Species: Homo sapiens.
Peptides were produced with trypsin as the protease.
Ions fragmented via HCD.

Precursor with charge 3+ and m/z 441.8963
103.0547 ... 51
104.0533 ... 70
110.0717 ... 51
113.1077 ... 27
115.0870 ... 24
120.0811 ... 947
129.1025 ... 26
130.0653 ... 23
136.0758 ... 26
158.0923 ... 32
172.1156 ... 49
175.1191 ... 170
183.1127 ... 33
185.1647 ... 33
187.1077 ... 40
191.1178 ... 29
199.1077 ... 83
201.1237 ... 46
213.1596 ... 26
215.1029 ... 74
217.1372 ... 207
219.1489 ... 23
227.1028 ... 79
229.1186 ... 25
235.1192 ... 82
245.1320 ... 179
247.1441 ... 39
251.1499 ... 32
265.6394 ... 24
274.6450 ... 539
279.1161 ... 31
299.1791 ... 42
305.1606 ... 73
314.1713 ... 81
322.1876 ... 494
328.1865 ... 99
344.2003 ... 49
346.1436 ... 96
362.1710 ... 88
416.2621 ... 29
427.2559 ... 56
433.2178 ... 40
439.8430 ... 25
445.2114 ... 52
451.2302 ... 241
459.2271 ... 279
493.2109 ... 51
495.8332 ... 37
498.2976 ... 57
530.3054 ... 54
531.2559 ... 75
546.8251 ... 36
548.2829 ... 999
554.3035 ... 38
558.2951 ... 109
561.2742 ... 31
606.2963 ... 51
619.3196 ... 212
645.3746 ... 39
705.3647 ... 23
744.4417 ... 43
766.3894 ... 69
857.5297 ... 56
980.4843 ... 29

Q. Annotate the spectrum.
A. 175.12 (y1 +R), 322.19 (y2 +F), 451.23 (y3 +E), 548.28 (y4 +P), 274.65 (y4^2), 619.32 (y5 +A), 766.39 (y6 +F), 980.48 (y8 +DV), 245.13 (b2 +ML), 344.20 (b3 +V), 459.23 (b4 +D), 558.30 (b5 +V), 705.36 (b6 +F), 158.09 (y1-17), 305.16 (y2-17), 433.22 (y3-18), 531.26 (y4-17), 265.64 (y4-18^2), 217.14 (a2), 185.16 (int LV-28), 187.11 (int VD-28), 199.11 (int PE-28), 213.16 (int LV), 215.10 (int VD), 219.15 (int VF-28), 227.10 (int PE), 247.14 (int VF), 314.17 (int VDV), 328.19 (int LVD), 362.17 (int DVF), 427.26 (int LVDV), 445.21 (int FAPE), 104.05 (immonium M), 120.08 (immonium F)

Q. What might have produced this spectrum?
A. MLVDVFAPEFR 99%

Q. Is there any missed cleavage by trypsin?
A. No missed cleavages.

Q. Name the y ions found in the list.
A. y1, y2, y3, y4, y5, y6 and y8.